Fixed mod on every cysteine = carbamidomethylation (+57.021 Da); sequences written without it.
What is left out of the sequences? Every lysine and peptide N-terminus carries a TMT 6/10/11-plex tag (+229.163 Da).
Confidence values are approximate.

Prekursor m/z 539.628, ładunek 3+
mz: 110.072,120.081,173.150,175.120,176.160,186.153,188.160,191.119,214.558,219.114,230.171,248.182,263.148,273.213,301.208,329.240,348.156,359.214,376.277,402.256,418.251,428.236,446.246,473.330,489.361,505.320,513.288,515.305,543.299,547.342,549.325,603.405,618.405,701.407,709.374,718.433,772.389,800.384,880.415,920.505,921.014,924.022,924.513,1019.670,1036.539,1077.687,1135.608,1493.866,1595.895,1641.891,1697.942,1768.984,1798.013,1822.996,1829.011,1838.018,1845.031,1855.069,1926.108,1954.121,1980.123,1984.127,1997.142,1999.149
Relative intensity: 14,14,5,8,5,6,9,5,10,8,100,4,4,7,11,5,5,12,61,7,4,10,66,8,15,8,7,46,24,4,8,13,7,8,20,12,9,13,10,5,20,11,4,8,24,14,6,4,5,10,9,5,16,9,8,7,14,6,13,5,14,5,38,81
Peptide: ESPPCVDNLK
Assignment confidence: confident
Next best: none close
Theoretical neutral mass: 1615.8645 Da | Matched intensity: 42% | Protein match: Calcium uptake protein 1, mitochondrial (MICU1, Q9BPX6) | Residues: 58-67 | Taxon: Homo sapiens | Precursor neutral mass: 1615.862 Da | Specificity: one end was not made by the enzyme | Residues the ladder does not order: P4-C5
Ions assigned: y(1) at 376.277, y(2) at 489.361, y(3) at 603.405, y(4) at 718.433, b(1) at 359.214, b(2) at 446.246, b(3) at 543.299, b(5) at 800.384, y(4)-NH3 at 701.407, b(2)-H2O at 428.236, a(2) at 418.251, a(3) at 515.305, a(5) at 772.389, tag ion at 230.171

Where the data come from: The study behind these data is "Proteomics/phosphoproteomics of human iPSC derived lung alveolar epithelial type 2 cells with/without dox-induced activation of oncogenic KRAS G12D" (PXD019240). The sample originates from Homo sapiens. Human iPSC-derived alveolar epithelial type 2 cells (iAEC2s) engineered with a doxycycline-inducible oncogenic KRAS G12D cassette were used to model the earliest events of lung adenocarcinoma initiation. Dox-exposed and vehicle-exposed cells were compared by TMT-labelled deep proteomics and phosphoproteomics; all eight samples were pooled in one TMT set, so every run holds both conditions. Protein digestion was performed with trypsin. Which instrument? Q Exactive HF-X. These are deconvoluted peaks, so an ion of higher charge, the precursor included, can appear at its 1+ m/z.